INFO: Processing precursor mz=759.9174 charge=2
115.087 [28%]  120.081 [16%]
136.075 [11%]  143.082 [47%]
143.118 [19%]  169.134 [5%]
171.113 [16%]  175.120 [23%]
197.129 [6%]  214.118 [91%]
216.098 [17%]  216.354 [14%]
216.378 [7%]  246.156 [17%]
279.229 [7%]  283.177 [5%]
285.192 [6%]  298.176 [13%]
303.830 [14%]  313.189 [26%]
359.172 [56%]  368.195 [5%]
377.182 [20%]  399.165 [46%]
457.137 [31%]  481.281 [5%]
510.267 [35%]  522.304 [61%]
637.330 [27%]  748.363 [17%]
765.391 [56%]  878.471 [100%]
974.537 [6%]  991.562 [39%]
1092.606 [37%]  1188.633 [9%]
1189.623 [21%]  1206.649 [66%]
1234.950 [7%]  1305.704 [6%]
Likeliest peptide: (carb)-VAVNTLLQDYLAR
Match confidence: probable, 85%
Elemental formula: C67H111N19O21; Theoretical neutral mass: 1517.8202 Da; Cleavages seen: 11 of 12; Protein match: Cartilage intermediate layer protein 2 (Cilp2, D3Z7H8); Organism: Mus musculus
What each peak is:
115.087  a1+
136.075  immonium Y
143.082  b1+
143.118  internal-AV-CO
171.113  internal-AV
175.120  y1+
214.118  b2+
216.098  internal-NT
246.156  y2+
285.192  a3+
313.189  b3+
510.267  b5-H2O+
522.304  y4+
637.330  y5+
748.363  y6-NH3+
765.391  y6+
878.471  y7+
974.537  y8-NH3+
991.562  y8+
1092.606  y9+
1188.633  y10-H2O+
1189.623  y10-NH3+
1206.649  y10+
1305.704  y11+

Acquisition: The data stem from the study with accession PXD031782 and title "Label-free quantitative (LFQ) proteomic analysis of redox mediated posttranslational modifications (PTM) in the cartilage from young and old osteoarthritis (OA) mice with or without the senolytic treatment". Sample organism: Mus musculus. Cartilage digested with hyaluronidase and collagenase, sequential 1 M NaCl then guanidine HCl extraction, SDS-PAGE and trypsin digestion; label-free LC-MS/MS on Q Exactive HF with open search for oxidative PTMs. Conditions of this sample: strain: C57BL/6; material: knee joint cartilage; health: osteoarthritis (anterior cruciate ligament transection). Protein cleavage by trypsin. The experiment used Q Exactive HF as its mass spectrometer.